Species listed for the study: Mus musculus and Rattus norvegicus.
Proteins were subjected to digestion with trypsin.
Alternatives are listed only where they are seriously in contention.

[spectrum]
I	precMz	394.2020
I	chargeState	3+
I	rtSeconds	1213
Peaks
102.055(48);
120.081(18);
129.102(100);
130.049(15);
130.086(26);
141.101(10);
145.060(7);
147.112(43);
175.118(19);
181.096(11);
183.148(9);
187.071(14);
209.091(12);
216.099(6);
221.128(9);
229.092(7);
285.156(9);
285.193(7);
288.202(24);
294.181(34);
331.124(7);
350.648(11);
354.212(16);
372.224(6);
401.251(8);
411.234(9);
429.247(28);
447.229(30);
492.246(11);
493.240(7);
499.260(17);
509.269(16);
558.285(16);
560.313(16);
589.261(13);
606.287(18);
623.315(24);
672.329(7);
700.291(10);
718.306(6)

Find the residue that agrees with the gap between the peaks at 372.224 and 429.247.
The gap amounts to 57.023; the matching residue is glycine (G) at residue mass 57.021.

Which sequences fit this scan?
KVGSGENNTFK
Reliability: almost certain, 99%
Other possibilities: none

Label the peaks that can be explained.
147.112 y1; 294.181 y2; 509.269 y4; 623.315 y5; 285.193 b3; 372.224 b4; 429.247 b5; 558.285 b6; 672.329 b7; 129.102 y1-H2O; 130.086 y1-NH3; 492.246 y4-NH3; 606.287 y5-NH3; 354.212 b4-H2O; 411.234 b5-H2O; 401.251 a5; 331.124 int(GSGE); 102.055 imm E; 120.081 imm F